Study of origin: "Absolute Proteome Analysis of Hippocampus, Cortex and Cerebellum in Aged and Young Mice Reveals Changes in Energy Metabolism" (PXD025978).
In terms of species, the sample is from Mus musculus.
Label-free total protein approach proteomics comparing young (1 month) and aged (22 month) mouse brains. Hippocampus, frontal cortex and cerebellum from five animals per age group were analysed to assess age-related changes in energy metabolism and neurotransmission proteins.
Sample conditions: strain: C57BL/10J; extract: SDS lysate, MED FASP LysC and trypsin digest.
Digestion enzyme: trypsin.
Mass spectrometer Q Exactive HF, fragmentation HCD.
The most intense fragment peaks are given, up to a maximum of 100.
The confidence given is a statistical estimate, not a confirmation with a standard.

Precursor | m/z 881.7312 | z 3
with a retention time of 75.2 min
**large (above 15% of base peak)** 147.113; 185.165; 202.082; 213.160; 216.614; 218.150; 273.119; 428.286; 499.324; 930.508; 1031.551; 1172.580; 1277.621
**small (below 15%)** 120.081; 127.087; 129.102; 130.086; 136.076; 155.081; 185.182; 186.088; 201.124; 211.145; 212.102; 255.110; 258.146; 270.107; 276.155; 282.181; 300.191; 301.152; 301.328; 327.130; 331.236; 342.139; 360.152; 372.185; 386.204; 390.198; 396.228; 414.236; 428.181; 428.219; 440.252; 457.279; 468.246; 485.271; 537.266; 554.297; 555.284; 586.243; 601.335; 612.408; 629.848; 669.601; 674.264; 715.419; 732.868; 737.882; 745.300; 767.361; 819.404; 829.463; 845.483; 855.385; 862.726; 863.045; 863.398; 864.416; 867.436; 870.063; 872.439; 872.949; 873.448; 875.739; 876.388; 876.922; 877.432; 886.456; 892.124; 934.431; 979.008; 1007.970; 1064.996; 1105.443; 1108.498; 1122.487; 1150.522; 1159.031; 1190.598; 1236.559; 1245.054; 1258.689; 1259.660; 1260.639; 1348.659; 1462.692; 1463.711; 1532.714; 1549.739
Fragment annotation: 120.081: Imm-F | 127.087: a2 | 129.102: y1-H2O | 130.086: y1-NH3 | 136.076: Imm-Y | 147.113: y1 | 155.081: b2 | 212.102: b3 | 258.146: y2-H2O | 270.107: PGD internal | 276.155: y2 | 282.181: VSI-H2O internal | 300.191: VSI internal | 327.130: b4 | 372.185: y3-H2O | 390.198: y3 | 414.236: y7-H2O^2 | 428.181: b5 | 485.271: y4-H2O | 737.882: y12^2 | 819.404: y13^2 | 845.483: y7 | 862.726: y22^3 | 875.739: precursor-H2O^3 | 876.922: y14^2 | 934.431: y15^2 | 1007.970: y16^2 | 1064.996: y17^2 | 1108.498: y18^2 | 1150.522: y19-NH3^2 | 1159.031: y19^2 | 1236.559: y21-NH3^2 | 1245.054: y21^2
Plausible peptides:
- GPGDTSNFDDYEEEEIRVSINEK, 0.99
Modified residues: none
Intensity explained: 26%
Backbone bonds with an ion: 15 of 22
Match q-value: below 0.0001